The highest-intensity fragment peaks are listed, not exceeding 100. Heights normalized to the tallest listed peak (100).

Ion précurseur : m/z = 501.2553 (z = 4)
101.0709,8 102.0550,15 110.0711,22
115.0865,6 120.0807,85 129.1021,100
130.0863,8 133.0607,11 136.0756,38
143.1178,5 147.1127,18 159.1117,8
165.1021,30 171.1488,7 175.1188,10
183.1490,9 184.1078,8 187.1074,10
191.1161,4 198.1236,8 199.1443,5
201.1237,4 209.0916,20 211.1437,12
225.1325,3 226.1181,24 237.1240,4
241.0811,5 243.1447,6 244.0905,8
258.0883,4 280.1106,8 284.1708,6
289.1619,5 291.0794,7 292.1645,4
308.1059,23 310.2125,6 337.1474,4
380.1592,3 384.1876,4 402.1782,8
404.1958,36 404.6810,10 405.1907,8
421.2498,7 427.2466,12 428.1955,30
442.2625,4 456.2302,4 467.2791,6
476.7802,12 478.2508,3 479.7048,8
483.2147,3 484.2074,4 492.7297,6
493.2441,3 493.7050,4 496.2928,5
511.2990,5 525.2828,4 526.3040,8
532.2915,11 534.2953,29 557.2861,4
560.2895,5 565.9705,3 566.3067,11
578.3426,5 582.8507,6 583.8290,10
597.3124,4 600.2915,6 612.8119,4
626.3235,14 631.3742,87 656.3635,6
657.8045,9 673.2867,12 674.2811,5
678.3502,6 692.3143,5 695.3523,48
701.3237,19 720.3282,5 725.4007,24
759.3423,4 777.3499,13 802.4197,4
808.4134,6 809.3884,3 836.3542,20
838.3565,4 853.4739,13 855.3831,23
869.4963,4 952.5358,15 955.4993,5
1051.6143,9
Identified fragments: 147.1127 (y1); 284.1708 (y2); 511.2990 (y5); 626.3235 (y6); 725.4007 (y7); 853.4739 (y8); 427.2466 (y8++); 476.7802 (y9++); 534.2953 (y10++); 583.8290 (y11++); 402.1782 (b3); 673.2867 (b6); 337.1474 (b6++); 836.3542 (b7); 129.1021 (y1-H2O); 130.0863 (y1-NH3); 525.2828 (y10-H2O++); 656.3635 (y12-H2O++); 237.1240 (a2); 244.0905 (int N[Deamidated]GA); 442.2625 (int VDVK); 110.0711 (immonium H); 136.0756 (immonium Y)
Peptide matches:
#1 TYHVGDYVDVKVN[Deamidated]GAVHK (0.98)
Formula: C90H136N24O28
Theoretical neutral mass: 2000.9956 Da
Precursor error: -1.7 ppm
Backbone bonds with an ion: 11 of 17
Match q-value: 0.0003

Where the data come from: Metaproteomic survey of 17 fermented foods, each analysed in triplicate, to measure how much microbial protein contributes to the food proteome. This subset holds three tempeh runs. Sample conditions: material: tempeh; extract: SDS lysate, S-Trap tryptic peptides. The peptides result from digestion with trypsin. Measured on Orbitrap Exploris 480 (HCD).